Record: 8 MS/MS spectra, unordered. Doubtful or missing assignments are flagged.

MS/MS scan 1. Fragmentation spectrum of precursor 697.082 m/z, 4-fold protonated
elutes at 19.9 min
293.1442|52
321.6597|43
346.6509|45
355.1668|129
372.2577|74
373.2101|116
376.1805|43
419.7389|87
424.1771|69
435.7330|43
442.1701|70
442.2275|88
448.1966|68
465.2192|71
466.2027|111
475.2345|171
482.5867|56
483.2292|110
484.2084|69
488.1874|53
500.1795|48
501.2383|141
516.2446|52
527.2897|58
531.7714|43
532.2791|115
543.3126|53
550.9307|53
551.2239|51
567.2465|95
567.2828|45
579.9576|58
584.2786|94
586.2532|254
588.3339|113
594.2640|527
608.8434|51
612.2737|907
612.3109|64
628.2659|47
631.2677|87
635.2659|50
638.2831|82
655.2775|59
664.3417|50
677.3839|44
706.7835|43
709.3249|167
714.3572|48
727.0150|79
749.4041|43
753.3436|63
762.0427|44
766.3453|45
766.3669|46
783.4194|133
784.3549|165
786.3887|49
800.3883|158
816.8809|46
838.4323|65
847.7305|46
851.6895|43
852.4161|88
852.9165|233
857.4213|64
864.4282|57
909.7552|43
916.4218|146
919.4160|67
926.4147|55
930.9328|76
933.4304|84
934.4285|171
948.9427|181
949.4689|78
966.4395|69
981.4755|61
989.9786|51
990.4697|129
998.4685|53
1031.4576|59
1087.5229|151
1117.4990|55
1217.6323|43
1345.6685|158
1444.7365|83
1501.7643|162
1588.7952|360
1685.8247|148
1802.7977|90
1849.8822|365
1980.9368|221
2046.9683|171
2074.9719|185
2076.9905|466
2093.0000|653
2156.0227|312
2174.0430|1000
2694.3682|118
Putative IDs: {"AHSSTQPPEFDSGVETFSVH[+57.0215]TDKPK": "doubtful", "AHSSTQPPEFDSGVE[+57.0215]TFSVHTDKPK": "doubtful"}
The site of the modification is ambiguous.
Ion assignments (top candidate):
* 346.6509 = b7-17(2+)
* 355.1668 = b7(2+)
* 372.2577 = y3
* 442.2275 = internal TDKP
* 466.2027 = b5-18
* 584.2786 = a6
* 586.2532 = internal PPEFD
* 588.3339 = y5
* 594.2640 = b6-18
* 612.2737 = b6
* 664.3417 = y11-18(2+)
* 709.3249 = b7
* 714.3572 = y12-17(2+)
* 786.3887 = y14-17(2+)
* 852.4161 = y15(2+)
* 990.4697 = y17(2+)
* 1087.5229 = y19(2+)
* 1345.6685 = y11
* 1444.7365 = y12
* 1501.7643 = y13
* 1588.7952 = y14
* 1685.8247 = y15-18
* 2076.9905 = y18
* 2156.0227 = y19-18
* 2174.0430 = y19

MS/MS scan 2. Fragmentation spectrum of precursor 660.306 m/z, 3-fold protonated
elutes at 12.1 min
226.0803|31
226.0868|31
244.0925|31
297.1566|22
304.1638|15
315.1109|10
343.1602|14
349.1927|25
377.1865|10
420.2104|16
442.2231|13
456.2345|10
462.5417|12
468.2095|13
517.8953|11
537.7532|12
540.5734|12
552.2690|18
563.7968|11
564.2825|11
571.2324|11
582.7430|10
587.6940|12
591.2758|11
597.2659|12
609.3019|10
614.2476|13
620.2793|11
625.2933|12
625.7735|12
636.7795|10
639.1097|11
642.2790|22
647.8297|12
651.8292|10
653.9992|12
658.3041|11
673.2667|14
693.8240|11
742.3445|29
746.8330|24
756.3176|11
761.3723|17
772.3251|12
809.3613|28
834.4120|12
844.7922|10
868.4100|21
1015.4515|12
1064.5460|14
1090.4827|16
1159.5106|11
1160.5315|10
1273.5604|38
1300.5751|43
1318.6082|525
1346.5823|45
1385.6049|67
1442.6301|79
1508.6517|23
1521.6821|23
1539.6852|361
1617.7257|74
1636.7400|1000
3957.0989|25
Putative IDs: {"ENVPPGPEAC[+57.0215]SVH[+57.0215]QEGSK": "doubtful"}
Ion assignments:
* 226.0803 = b2-18
* 244.0925 = b2
* 343.1602 = b3
* 420.2104 = y4
* 742.3445 = y6
* 868.4100 = y16(2+)
* 1159.5106 = y10
* 1385.6049 = y12
* 1442.6301 = y13
* 1521.6821 = y14-18
* 1539.6852 = y14
* 1636.7400 = y15

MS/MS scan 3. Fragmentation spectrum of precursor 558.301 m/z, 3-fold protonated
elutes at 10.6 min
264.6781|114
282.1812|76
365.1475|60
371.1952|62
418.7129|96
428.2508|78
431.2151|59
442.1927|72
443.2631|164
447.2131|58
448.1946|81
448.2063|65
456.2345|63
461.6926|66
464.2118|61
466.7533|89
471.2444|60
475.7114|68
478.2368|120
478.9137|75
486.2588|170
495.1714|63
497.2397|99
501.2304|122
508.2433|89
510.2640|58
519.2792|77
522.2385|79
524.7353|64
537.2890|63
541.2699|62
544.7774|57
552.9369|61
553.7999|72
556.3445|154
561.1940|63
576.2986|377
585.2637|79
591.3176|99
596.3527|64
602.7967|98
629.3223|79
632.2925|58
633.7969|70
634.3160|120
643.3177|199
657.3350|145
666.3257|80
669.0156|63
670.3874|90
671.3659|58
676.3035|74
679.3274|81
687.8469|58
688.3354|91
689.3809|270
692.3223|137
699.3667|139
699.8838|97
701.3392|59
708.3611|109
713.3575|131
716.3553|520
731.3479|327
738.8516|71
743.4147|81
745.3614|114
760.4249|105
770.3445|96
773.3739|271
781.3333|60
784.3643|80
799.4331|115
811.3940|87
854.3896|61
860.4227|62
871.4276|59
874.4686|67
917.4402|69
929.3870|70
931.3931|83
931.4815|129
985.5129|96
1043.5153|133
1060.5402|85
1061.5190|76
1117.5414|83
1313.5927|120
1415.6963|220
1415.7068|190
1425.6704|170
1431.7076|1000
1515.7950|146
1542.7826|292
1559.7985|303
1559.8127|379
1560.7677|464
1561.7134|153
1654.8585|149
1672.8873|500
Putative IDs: {"LKGGSLGENQIKD[+57.0215]EK": "tentative", "LKGGSLGENQIK[+57.0215]DEK": "doubtful", "LKGGSLGENQIKDE[+57.0215]K": "doubtful"}
The site of the modification is ambiguous.
Ion assignments (top candidate):
* 282.1812 = b3-17
* 443.2631 = b5
* 448.2063 = y3
* 556.3445 = b6
* 576.2986 = y4
* 671.3659 = y5-18
* 679.3274 = y12-17(2+)
* 687.8469 = y12(2+)
* 689.3809 = y5
* 699.3667 = b13(2+)
* 716.3553 = y13(2+)
* 799.4331 = y6-18
* 931.4815 = y7
* 1117.5414 = y9
* 1431.7076 = y13
* 1542.7826 = y14-17
* 1559.7985 = y14
* 1672.8873 = precursor

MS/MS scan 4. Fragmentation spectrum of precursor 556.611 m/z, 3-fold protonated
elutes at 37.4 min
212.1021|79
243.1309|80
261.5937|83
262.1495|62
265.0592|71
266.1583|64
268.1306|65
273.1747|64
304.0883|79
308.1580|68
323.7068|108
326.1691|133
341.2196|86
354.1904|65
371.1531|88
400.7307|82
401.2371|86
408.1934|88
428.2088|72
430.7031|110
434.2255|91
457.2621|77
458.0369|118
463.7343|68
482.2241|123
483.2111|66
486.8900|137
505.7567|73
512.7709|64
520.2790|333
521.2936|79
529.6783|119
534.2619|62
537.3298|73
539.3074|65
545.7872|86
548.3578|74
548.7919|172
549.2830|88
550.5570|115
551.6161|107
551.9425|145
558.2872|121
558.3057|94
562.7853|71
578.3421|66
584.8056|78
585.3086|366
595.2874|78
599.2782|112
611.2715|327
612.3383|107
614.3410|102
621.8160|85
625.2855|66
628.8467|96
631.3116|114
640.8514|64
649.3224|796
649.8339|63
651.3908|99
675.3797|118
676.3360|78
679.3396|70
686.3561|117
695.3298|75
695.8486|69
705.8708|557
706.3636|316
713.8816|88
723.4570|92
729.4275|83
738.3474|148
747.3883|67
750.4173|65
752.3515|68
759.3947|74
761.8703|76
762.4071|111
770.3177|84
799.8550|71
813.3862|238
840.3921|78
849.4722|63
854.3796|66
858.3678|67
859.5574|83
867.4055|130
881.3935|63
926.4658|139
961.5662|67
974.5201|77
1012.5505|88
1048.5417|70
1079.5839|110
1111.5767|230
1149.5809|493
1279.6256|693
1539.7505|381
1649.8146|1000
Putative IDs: {"QELEEILHDLE[+57.0215]SR": "doubtful", "QELEEILHD[+57.0215]LESR": "doubtful", "QELEEILH[+57.0215]DLESR": "doubtful"}
The site of the modification is ambiguous.
Ion assignments (top candidate):
* 262.1495 = y2
* 463.7343 = y7(2+)
* 482.2241 = b4-18
* 483.2111 = b4-17
* 520.2790 = y8(2+)
* 584.8056 = y9(2+)
* 611.2715 = b5-18
* 649.3224 = y10(2+)
* 676.3360 = y5
* 695.3298 = b11-17(2+)
* 705.8708 = y11(2+)
* 738.3474 = b12-18(2+)
* 761.8703 = y12-17(2+)
* 813.3862 = y6
* 926.4658 = y7
* 1279.6256 = y10-18
* 1539.7505 = y12

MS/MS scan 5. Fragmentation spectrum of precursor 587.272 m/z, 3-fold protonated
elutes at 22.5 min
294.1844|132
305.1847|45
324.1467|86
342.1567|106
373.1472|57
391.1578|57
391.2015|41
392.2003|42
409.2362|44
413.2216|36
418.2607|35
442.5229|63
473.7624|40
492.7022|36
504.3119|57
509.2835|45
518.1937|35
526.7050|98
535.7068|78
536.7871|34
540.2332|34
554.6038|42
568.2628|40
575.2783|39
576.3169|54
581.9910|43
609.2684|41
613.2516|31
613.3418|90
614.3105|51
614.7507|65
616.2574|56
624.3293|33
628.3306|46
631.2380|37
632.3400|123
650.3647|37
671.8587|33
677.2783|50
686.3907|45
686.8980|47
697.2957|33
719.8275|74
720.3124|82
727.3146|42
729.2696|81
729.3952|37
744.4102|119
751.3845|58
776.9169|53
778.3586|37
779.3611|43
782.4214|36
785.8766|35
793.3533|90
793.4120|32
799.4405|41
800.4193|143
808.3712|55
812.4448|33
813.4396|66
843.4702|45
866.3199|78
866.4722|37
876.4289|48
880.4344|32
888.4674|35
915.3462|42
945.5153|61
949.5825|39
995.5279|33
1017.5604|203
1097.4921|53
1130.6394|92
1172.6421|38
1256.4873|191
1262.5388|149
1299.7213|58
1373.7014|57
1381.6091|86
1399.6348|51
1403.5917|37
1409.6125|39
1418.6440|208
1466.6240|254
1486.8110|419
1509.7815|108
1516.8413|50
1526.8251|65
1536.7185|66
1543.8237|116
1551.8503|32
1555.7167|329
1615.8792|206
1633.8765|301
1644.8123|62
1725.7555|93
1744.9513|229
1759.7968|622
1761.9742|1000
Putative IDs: {"GFHC[+57.0215]ESSAH[+57.0215]WPIFK": "doubtful", "GFHC[+57.0215]E[+57.0215]SSAHWPIFK": "doubtful"}
The site of the modification is ambiguous.
Ion assignments (top candidate):
* 294.1844 = y2
* 324.1467 = b3-18
* 342.1567 = b3
* 504.3119 = y4
* 526.7050 = b9-18(2+)
* 535.7068 = b9(2+)
* 568.2628 = y13(3+)
* 631.2380 = b5
* 677.2783 = b11(2+)
* 778.3586 = y12(2+)
* 1256.4873 = b10
* 1418.6440 = y11
* 1466.6240 = b12
* 1555.7167 = y12
* 1759.7968 = precursor

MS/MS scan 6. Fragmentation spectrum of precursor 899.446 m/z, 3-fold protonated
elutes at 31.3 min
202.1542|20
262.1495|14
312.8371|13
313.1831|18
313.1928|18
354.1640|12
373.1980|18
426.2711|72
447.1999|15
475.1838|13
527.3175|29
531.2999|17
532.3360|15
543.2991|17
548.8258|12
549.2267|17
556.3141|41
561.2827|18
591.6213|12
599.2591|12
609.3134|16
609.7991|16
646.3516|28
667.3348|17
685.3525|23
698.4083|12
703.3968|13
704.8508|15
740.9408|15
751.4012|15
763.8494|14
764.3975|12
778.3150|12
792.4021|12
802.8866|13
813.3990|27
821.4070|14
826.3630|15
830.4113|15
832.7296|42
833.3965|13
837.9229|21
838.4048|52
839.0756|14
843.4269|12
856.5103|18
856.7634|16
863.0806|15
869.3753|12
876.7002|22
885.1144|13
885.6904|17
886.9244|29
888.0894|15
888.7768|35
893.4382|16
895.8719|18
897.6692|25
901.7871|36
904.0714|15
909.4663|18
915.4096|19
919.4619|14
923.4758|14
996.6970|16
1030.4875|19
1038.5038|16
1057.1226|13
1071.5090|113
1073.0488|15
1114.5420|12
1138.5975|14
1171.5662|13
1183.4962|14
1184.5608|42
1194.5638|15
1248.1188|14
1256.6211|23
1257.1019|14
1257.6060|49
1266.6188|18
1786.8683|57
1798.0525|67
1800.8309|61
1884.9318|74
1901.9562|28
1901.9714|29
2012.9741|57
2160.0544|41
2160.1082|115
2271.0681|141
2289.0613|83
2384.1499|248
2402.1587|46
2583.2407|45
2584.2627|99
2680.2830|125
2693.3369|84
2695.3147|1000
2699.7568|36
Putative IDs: {"IAQLEEELEEEQGNTELIN[-17.0265]DRLK": "doubtful", "IAQLEEELEEEQGN[-17.0265]TELINDRLK": "doubtful", "IAQLEEELEEEQ[-17.0265]GNTELINDRLK": "doubtful"}
The site of the modification is ambiguous.
Ion assignments (top candidate):
* 313.1831 = b3
* 426.2711 = b4
* 667.3348 = b6-17
* 813.3990 = b7
* 821.4070 = y14(2+)
* 893.4382 = precursor-18(3+)
* 909.4663 = b8-17
* 1038.5038 = b9-17
* 1071.5090 = y18(2+)
* 1184.5608 = b10
* 1256.6211 = y21(2+)
* 1266.6188 = b22-18(2+)
* 2012.9741 = y17
* 2271.0681 = y19
* 2384.1499 = y20
* 2583.2407 = y22
* 2584.2627 = y22 iso1

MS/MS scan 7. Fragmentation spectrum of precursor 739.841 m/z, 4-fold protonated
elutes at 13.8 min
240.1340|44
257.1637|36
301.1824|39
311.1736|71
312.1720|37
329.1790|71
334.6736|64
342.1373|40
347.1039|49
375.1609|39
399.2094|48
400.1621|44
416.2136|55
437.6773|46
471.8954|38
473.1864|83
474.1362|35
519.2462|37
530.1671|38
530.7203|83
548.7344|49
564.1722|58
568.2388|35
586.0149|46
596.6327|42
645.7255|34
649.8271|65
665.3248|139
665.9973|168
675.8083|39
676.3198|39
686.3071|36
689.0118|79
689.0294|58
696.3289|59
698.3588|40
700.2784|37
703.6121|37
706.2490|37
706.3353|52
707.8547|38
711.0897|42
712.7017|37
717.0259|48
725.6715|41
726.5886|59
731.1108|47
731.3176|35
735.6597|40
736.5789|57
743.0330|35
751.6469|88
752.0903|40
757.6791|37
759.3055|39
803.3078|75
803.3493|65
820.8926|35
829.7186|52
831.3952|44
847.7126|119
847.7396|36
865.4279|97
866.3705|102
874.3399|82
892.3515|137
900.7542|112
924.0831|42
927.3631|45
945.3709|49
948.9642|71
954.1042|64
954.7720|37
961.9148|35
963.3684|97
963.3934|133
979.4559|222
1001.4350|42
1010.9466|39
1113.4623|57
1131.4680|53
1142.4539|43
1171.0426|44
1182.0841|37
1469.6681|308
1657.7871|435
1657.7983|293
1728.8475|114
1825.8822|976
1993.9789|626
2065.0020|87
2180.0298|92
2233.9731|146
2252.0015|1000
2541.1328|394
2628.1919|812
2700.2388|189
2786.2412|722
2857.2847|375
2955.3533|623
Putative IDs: {"VASASGGSC[+57.0215]DAPAPAPFN[+0.9840]HRPGSHLDSHR": "fairly confident"}
Molecular formula: C123H186N42O42S
Backbone bonds with an ion: 15 of 28
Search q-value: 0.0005
Residues the ladder does not order: S3-A4, G6-C9, P16-F17, H19-D26, H28-R29
Ion assignments:
* 240.1340 = b3-18
* 311.1736 = b4-18
* 312.1720 = y2
* 329.1790 = b4
* 347.1039 = internal C[+57.0215]DA
* 399.2094 = y3
* 400.1621 = internal FN[+0.9840]H
* 416.2136 = b5
* 471.8954 = y12(3+)
* 649.8271 = y11(2+)
* 665.3248 = y18(3+)
* 689.0118 = y19(3+)
* 759.3055 = b9-18
* 820.8926 = y14-17(2+)
* 847.7126 = y24(3+)
* 874.3399 = b10-18
* 892.3515 = b10
* 945.3709 = b11-18
* 948.9642 = y17(2+)
* 963.3934 = b11
* 1113.4623 = b13-18
* 1131.4680 = b13
* 1657.7983 = y14
* 1728.8475 = y15
* 1825.8822 = y16
* 1993.9789 = y18
* 2065.0020 = y19
* 2180.0298 = y20
* 2541.1328 = y24
* 2628.1919 = y25
* 2786.2412 = y27
* 2857.2847 = y28

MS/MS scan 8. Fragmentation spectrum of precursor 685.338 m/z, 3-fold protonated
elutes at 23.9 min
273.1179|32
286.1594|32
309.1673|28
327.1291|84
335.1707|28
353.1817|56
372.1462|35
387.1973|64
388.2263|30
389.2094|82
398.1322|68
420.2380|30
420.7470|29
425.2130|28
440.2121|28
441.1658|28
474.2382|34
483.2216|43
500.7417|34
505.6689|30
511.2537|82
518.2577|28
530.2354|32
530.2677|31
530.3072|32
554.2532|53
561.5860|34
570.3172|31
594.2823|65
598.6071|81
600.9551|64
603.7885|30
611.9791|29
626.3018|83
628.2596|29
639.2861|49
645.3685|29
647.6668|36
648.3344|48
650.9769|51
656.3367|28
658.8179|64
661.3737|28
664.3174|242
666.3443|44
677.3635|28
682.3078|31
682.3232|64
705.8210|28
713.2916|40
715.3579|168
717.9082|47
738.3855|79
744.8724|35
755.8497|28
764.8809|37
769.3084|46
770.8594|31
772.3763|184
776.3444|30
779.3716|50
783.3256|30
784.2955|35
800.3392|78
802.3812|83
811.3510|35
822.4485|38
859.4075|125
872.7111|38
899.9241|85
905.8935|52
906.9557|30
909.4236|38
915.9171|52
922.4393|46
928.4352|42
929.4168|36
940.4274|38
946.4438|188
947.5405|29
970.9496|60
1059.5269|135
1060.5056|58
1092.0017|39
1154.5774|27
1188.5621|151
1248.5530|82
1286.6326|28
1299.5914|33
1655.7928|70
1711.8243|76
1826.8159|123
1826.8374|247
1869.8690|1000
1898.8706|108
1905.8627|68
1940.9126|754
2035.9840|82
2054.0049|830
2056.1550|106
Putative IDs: {"LAASGE[-18.0106]GGLQELSGHFENQK": "tentative", "LAAS[-18.0106]GEGGLQELSGHFENQK": "tentative"}
The site of the modification is ambiguous.
Ion assignments (top candidate):
* 327.1291 = internal ASGE[-18.0106]
* 389.2094 = y3
* 511.2537 = b6
* 518.2577 = y4
* 530.2677 = y9(2+)
* 658.8179 = y11(2+)
* 715.3579 = y12(2+)
* 738.3855 = b9
* 772.3763 = y14(2+)
* 802.3812 = y6
* 859.4075 = y7
* 899.9241 = y17(2+)
* 928.4352 = y8-18
* 929.4168 = y8-17
* 946.4438 = y8
* 970.9496 = y19(2+)
* 1059.5269 = y9
* 1188.5621 = y10
* 1299.5914 = y11-17
* 1711.8243 = y16
* 1869.8690 = y18
* 1940.9126 = y19
* 2054.0049 = precursor

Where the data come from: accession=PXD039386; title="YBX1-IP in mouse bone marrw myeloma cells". Sample source (organism): Mus musculus. Proteins interacting with YBX1 were immunoprecipitated from total lysate of mouse bone marrow myeloma cells using a YBX1 antibody and identified by mass spectrometry. Cell lysis, YBX1 immunoprecipitation, SDS-PAGE, in-gel reduction (DTT), alkylation (iodoacetamide) and trypsin digestion, peptide extraction with acetonitrile/formic acid; LC-MS/MS on Q Exactive HF. Sample conditions: material: bone marrow myeloma cells; treatment: immunoprecipitation with anti-YBX1 antibody; extract: YBX1 immunoprecipitate, in-gel trypsin digest. Enzyme: trypsin. Data were collected with CID fragmentation on Q Exactive HF.